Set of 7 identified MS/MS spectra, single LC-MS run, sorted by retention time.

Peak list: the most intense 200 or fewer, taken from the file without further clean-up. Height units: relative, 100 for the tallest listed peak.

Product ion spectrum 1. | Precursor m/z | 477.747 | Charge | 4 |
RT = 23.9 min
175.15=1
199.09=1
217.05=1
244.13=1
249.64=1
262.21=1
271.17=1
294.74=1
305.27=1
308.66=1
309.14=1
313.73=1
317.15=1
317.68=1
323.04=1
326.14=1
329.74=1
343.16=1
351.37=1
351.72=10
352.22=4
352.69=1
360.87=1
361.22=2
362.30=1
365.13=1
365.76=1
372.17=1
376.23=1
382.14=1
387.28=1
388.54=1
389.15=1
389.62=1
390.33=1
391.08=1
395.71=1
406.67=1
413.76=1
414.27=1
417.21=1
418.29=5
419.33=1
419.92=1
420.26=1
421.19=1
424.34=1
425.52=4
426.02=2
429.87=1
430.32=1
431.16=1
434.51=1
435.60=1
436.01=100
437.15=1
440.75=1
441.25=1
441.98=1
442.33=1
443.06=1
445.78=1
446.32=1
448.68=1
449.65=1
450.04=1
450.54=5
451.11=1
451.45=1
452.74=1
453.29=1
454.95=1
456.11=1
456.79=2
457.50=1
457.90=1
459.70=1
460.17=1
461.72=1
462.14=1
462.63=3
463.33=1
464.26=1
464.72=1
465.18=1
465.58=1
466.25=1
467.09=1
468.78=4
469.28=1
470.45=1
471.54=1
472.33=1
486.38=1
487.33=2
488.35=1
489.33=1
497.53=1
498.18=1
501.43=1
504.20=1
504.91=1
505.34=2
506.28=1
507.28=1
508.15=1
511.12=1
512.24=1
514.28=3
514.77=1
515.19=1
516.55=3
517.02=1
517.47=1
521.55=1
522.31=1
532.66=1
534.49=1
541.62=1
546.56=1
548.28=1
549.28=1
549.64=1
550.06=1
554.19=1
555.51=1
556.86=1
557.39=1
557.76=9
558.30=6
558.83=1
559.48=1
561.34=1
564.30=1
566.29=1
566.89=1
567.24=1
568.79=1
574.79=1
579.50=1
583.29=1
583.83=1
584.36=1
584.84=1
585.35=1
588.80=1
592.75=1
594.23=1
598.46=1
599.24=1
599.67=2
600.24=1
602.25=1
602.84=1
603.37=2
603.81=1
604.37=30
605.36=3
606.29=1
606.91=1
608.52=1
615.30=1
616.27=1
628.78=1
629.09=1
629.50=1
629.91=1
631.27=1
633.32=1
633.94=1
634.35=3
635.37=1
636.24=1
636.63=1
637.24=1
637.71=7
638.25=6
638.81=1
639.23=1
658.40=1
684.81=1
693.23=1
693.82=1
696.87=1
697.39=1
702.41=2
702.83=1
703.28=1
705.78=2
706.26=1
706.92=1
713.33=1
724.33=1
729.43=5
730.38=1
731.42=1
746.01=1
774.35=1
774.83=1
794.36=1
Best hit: [TMTpro]-LSEC[Carbamidomethyl]SFRPEHVSR
Confidence: 0.99
Ions assigned: 361.22 is y3; 514.28 is y8(2+); 557.76 is y9(2+); 637.71 is y10(2+); 468.78 is y11(3+); 418.29 is b1; 505.34 is b2; 634.35 is b3; 362.30 is y3 isotope; 419.33 is b1 isotope; 506.28 is b2 isotope; 635.37 is b3 isotope

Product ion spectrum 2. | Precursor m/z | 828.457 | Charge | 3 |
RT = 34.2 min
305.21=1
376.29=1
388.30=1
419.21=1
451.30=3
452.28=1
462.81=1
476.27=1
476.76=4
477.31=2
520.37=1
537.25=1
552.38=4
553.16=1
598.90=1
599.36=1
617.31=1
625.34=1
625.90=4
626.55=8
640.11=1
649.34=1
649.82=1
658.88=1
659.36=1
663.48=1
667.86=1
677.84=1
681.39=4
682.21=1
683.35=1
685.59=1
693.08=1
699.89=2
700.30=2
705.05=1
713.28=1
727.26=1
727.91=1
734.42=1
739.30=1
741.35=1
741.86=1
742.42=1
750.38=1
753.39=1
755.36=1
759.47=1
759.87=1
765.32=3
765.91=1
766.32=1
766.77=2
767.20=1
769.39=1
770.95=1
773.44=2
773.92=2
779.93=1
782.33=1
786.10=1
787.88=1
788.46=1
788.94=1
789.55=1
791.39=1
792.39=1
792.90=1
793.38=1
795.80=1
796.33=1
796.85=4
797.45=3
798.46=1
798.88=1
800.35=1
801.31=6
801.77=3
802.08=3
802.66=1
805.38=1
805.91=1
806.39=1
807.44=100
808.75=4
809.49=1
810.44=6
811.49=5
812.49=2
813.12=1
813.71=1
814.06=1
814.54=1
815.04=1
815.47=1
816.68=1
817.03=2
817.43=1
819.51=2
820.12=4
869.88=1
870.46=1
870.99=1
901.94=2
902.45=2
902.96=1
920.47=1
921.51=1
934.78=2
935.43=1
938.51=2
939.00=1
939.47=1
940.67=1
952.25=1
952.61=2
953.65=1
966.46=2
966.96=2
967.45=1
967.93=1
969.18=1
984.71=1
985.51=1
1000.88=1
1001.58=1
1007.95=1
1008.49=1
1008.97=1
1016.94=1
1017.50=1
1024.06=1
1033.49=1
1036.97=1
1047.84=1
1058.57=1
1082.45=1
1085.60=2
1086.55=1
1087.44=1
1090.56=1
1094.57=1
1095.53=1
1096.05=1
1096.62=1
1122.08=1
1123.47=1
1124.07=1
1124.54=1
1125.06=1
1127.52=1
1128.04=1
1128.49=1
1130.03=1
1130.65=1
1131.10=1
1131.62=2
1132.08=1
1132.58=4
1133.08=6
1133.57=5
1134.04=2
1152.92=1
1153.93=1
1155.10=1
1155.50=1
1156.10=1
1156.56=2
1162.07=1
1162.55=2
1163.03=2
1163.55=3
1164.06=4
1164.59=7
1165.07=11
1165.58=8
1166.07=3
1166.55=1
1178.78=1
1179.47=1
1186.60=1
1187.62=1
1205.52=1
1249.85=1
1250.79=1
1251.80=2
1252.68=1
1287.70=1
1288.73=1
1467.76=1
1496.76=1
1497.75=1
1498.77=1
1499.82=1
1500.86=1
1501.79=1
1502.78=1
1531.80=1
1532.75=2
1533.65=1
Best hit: [TMTpro]-NTK[TMTpro]PM[Oxidation]TTFQEETK[TMTpro]
Confidence: 0.90
Ions assigned: 451.30 is y1; 552.38 is y2; 681.39 is y3; 810.44 is y4; 938.51 is y5; 952.61 is b3; 476.76 is b3(2+); 452.28 is y1 isotope; 682.21 is y3 isotope; 953.65 is b3 isotope

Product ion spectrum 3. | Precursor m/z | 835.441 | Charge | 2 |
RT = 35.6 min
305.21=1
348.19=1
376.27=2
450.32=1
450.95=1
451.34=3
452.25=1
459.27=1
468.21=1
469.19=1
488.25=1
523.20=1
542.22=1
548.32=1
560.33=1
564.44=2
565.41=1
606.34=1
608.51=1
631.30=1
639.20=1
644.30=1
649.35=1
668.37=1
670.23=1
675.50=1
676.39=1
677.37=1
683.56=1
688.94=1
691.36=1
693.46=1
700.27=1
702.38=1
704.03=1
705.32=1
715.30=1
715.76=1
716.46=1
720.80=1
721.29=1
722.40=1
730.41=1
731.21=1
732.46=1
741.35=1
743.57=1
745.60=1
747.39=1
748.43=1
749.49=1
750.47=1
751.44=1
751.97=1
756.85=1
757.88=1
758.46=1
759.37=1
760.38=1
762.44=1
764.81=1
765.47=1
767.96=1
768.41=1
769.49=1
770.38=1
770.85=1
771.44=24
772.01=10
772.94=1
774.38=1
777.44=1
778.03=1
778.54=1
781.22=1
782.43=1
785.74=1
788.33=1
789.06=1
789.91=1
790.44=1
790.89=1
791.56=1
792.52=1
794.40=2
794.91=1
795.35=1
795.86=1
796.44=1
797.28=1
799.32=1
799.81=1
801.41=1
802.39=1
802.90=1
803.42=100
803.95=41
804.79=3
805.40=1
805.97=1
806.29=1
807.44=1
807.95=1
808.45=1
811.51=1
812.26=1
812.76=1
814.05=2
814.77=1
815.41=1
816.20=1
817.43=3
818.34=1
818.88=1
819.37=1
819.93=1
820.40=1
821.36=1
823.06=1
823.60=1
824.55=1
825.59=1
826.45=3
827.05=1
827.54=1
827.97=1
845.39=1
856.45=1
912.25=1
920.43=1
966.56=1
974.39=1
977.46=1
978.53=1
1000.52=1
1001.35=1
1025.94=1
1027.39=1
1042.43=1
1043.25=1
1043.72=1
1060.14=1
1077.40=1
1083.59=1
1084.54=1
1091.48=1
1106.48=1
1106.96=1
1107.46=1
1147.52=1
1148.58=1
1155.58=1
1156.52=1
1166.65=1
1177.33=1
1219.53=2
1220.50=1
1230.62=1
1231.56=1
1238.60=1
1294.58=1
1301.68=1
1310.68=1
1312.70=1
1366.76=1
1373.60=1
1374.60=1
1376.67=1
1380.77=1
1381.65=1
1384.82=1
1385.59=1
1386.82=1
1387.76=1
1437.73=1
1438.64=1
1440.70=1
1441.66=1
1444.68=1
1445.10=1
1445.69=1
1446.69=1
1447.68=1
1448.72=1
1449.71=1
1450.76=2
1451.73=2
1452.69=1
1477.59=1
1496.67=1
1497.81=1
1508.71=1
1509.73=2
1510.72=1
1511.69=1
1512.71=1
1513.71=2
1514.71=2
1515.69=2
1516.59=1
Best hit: [TMTpro]-AM[Oxidation]M[Oxidation]YSGELK[TMTpro]
Confidence: 0.85
Other candidates: [TMTpro]-SM[Oxidation]MYSGELK[TMTpro] (confidence 0.05)
Ions assigned (first sequence): 451.34 is y1; 564.44 is y2; 1219.53 is b8; 826.45 is precursor-H2O(2+); 452.25 is y1 isotope; 565.41 is y2 isotope; 1220.50 is b8 isotope

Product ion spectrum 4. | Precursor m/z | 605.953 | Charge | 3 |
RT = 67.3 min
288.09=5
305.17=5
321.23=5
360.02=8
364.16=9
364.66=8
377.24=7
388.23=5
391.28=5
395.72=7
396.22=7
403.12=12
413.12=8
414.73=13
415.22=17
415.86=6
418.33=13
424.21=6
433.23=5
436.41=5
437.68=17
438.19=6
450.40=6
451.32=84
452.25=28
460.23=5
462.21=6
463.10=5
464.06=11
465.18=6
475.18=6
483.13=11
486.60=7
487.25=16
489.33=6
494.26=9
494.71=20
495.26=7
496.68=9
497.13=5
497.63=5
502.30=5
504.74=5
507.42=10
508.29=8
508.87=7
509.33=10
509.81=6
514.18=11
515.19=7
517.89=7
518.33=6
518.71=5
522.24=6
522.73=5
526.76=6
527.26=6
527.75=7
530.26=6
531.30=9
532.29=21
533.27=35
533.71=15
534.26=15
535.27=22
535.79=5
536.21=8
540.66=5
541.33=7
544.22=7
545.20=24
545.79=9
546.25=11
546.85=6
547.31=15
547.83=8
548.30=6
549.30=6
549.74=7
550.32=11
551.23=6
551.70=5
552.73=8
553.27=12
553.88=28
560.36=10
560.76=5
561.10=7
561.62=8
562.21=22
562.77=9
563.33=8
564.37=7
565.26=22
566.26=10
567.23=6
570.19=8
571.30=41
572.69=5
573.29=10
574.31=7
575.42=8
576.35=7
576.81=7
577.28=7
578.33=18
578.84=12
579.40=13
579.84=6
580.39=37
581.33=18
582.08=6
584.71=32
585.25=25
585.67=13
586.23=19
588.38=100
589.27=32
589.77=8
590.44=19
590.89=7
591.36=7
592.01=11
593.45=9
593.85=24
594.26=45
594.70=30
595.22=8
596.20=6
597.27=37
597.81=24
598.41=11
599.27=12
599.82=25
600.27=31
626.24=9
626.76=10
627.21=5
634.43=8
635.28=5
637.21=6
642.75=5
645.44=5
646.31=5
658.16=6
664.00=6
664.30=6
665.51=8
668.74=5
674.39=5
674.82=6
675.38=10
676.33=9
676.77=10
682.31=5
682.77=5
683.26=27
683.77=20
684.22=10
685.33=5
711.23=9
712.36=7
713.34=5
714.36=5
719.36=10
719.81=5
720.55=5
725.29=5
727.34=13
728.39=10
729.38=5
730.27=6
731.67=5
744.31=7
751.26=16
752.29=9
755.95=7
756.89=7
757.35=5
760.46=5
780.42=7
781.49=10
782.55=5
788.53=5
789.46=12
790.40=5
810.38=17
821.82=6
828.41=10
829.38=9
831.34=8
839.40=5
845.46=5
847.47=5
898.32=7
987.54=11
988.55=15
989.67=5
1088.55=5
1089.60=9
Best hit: [TMTpro]-VWEAQM[Oxidation]WTC[Carbamidomethyl]ER
Confidence: 0.90
Ions assigned: 464.06 is y3; 565.26 is y4; 751.26 is y5; 898.32 is y6; 719.36 is b3; 533.27 is b6(2+); 600.27 is precursor-H2O(3+); 566.26 is y4 isotope; 752.29 is y5 isotope

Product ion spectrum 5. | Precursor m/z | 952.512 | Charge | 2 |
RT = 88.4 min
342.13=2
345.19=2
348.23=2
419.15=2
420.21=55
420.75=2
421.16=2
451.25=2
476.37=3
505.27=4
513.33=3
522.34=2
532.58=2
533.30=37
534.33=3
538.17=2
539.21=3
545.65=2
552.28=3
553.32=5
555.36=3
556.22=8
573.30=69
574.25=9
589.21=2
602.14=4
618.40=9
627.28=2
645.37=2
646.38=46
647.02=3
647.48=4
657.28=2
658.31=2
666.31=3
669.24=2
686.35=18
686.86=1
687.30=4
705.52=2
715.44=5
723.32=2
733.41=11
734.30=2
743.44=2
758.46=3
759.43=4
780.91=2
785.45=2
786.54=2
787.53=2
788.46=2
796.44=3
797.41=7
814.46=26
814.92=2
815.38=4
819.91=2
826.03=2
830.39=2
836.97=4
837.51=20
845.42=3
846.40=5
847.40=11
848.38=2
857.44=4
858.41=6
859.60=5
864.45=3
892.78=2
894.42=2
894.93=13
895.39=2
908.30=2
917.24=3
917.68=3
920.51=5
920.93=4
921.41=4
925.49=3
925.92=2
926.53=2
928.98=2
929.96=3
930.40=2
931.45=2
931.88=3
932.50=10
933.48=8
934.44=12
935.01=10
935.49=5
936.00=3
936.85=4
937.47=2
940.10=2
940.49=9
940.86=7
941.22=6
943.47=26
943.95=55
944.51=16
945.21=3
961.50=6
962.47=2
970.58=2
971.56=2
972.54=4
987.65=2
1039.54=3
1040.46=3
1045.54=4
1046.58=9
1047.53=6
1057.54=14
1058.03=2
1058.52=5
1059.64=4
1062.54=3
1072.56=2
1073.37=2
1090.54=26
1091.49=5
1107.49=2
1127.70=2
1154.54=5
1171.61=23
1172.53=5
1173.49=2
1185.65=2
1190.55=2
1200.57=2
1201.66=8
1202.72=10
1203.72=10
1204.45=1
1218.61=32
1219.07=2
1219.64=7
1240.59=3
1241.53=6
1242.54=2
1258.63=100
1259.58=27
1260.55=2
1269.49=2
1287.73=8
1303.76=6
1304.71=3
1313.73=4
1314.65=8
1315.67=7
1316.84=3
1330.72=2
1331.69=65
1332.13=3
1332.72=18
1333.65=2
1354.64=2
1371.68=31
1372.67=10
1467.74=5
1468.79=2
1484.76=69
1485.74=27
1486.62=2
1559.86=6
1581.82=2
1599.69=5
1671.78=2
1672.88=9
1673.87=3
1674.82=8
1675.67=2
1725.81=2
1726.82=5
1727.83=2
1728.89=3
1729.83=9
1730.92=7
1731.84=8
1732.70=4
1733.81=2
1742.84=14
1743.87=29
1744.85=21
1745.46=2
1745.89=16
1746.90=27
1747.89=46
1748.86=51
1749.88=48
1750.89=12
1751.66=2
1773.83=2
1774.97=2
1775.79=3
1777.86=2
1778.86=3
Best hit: [TMTpro]-DLISNNEQLPMLGR
Confidence: 0.99
Ions assigned: 345.19 is y3; 476.37 is y4; 573.30 is y5; 686.35 is y6; 814.46 is y7; 1057.54 is y9; 1171.61 is y10; 1258.63 is y11; 1371.68 is y12; 1484.76 is y13; 420.21 is b1; 533.30 is b2; 646.38 is b3; 733.41 is b4; 847.40 is b5; 961.50 is b6; 1090.54 is b7; 1218.61 is b8; 1331.69 is b9; 1559.86 is b11; 1672.88 is b12; 1729.83 is b13; 796.44 is y7-H2O; 797.41 is y7-NH3; 925.49 is y8-H2O; 1039.54 is y9-H2O; 1040.46 is y9-NH3; 1154.54 is y10-NH3; 1240.59 is y11-H2O; 1241.53 is y11-NH3; 1467.74 is y13-NH3; 715.44 is b4-H2O; 1201.66 is b8-NH3; 1313.73 is b9-H2O; 1314.65 is b9-NH3; 505.27 is a2; 618.40 is a3; 705.52 is a4; 1062.54 is a7; 943.47 is y8 or b6-H2O; 943.95 is precursor-H2O(2+); 534.33 is b2 isotope; 574.25 is y5 isotope; 734.30 is b4 isotope; 848.38 is b5 isotope; 962.47 is b6 isotope; 1091.49 is b7 isotope; 1172.53 is y10 isotope; 1242.54 is y11-NH3 isotope; 1259.58 is y11 isotope; 1315.67 is b9-NH3 isotope; 1372.67 is y12 isotope; 1468.79 is y13-NH3 isotope; 1485.74 is y13 isotope; 1673.87 is b12 isotope; 1730.92 is b13 isotope

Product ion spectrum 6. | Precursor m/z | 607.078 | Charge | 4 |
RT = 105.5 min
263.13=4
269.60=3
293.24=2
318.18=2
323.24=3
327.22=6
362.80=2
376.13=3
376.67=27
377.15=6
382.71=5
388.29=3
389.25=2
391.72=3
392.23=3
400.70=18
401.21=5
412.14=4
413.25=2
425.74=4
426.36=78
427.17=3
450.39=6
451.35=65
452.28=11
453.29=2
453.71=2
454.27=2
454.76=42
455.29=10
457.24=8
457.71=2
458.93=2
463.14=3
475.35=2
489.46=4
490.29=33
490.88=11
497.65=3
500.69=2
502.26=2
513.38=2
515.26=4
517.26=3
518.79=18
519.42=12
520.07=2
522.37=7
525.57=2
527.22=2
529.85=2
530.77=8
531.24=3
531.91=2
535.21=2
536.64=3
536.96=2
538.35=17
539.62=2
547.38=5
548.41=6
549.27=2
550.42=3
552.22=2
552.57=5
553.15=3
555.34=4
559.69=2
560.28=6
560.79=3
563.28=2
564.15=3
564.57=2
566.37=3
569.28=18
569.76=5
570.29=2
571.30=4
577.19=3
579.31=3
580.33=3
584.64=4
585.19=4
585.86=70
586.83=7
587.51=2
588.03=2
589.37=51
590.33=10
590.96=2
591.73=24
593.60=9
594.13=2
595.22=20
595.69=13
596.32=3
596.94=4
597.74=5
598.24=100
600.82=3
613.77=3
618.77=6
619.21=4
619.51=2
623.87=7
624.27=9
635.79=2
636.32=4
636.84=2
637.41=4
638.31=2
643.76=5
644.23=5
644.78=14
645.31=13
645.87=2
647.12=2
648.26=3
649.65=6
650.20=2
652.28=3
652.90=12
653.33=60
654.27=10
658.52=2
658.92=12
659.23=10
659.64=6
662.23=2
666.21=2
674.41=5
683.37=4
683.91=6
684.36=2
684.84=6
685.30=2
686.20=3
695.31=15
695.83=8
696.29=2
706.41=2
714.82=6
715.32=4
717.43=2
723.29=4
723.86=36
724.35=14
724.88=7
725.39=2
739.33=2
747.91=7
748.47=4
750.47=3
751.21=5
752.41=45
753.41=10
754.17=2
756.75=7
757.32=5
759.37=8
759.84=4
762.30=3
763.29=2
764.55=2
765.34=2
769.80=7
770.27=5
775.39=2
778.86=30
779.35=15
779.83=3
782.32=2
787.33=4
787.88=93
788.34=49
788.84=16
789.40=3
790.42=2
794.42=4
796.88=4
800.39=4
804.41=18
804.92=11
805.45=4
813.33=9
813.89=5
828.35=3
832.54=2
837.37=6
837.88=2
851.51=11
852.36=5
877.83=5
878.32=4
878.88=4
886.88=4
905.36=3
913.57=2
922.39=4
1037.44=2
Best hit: [TMTpro]-AVNYVGAGTVEFIM[Oxidation]DSK[TMTpro]
Confidence: 0.99
Ions assigned: 451.35 is y1; 538.35 is y2; 653.33 is y3; 800.39 is y4; 400.70 is y4(2+); 644.78 is y8(2+); 695.31 is y9(2+); 723.86 is y10(2+); 759.37 is y11(2+); 787.88 is y12(2+); 475.35 is b2; 589.37 is b3; 752.41 is b4; 851.51 is b5; 426.36 is b5(2+); 454.76 is b6(2+); 490.29 is b7(2+); 518.79 is b8(2+); 569.28 is b9(2+); 813.33 is b13(2+); 778.86 is y12-H2O(2+); 804.41 is b13-H2O(2+); 457.24 is y5(2+) or b2-H2O; 452.28 is y1 isotope; 590.33 is b3 isotope; 654.27 is y3 isotope; 753.41 is b4 isotope; 852.36 is b5 isotope

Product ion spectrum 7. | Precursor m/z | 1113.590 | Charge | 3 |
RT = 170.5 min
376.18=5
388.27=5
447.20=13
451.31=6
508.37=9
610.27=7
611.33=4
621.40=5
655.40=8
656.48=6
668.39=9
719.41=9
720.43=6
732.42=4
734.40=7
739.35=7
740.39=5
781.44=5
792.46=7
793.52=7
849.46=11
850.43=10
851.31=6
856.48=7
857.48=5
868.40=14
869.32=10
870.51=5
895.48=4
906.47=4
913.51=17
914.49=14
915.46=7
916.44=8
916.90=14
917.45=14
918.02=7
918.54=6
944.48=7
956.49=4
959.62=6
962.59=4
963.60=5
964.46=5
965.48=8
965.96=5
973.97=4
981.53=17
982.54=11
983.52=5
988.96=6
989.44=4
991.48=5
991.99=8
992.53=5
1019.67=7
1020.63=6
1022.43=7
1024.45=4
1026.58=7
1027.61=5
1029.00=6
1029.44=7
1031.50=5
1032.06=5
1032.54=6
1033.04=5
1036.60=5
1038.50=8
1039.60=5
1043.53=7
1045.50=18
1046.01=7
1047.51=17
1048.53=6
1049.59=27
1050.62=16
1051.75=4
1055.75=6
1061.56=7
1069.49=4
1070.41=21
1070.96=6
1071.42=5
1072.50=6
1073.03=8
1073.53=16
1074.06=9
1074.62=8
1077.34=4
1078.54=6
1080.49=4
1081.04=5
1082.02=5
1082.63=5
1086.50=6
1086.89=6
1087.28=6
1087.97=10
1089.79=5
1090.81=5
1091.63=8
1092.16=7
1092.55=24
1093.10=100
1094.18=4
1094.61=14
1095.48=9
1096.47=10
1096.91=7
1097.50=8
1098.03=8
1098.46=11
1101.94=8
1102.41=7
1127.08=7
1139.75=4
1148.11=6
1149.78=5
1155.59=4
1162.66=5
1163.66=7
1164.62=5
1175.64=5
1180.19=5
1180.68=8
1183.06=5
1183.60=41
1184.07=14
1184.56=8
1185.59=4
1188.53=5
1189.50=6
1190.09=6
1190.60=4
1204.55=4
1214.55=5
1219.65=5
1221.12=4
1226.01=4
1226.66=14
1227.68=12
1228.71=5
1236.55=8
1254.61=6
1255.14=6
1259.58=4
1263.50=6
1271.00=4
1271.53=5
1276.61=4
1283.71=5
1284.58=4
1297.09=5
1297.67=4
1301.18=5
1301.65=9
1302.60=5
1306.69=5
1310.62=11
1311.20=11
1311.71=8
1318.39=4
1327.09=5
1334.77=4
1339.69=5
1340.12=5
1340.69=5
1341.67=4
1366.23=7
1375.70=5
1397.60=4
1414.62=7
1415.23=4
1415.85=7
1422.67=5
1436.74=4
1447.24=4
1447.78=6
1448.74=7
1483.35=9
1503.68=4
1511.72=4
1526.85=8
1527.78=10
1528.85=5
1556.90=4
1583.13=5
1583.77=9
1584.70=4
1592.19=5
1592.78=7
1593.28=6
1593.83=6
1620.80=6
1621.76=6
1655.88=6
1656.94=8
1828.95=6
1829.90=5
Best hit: [Acetyl]-SFVAYEELIK[TMTpro]EGDTAILSLGHGAM[Oxidation]VAVR
Confidence: 0.99
Ions assigned: 719.41 is y7; 856.48 is y8; 913.51 is y9; 1026.58 is y10; 1226.66 is y12; 376.18 is b3; 447.20 is b4; 610.27 is b5; 739.35 is b6; 868.40 is b7; 981.53 is b8; 1094.61 is b9; 1526.85 is b10; 1655.88 is b11; 1310.62 is b21(2+); 916.90 is b23(3+); 1301.65 is b21-H2O(2+); 991.99 is b15-NH3(2+) or b15-H2O(2+); 857.48 is y8 isotope; 869.32 is b7 isotope; 982.54 is b8 isotope; 1027.61 is y10 isotope; 1095.48 is b9 isotope; 1227.68 is y12 isotope

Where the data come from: Source organism: Homo sapiens. Conditions of this sample: strain: Ramos; material: cells; extract: streptavidin enrichment of probe-labelled proteins (protein-directed ABPP); method: TMT multiplex, MS3, Orbitrap; multiplexed conditions: DMSO or competitors FWG-1A, FWG-1B, FWG-2A, FWG-2B (50 µM, 3 h) followed by alkyne probes FWG-3A, FWG-3B, FWG-4A, FWG-4B (10 µM, 1 h); fraction: 07. Proteins were cut into peptides with trypsin. For these spectra the fragmentation method was CID. Expect fragment mass errors of up to 0.5 m/z.